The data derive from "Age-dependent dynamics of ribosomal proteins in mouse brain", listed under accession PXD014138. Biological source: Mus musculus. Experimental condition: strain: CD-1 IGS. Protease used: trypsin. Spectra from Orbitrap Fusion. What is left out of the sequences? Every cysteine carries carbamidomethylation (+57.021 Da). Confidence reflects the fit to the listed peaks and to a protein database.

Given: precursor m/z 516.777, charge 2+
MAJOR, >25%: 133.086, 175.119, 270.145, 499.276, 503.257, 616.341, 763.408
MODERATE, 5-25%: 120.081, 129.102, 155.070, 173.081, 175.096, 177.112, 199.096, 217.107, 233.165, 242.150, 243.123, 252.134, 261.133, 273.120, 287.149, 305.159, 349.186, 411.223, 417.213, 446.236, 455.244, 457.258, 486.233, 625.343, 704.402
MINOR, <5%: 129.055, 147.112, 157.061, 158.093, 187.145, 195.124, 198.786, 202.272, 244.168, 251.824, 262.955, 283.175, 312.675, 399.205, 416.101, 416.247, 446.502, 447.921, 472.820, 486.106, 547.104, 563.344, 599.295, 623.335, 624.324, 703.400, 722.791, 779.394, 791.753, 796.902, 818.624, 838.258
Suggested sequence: (fo)-QIFLGGVDR - 0.90
Calculated monoisotopic mass: 1031.5400 Da
Matched intensity: 52%
Backbone bonds with an ion: 6 of 8
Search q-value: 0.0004
Fragment annotation: [(120.081, "imm(F)"), (157.061, "b1+"), (158.093, "y1-NH3+"), (175.119, "y1+"), (242.150, "a2+"), (252.134, "y5++"), (270.145, "b2+"), (273.120, "y2-NH3+"), (399.205, "b3-H2O+"), (417.213, "b3+"), (446.236, "y4+"), (486.233, "y5-NH3+"), (503.257, "y5+"), (616.341, "y6+"), (763.408, "y7+")]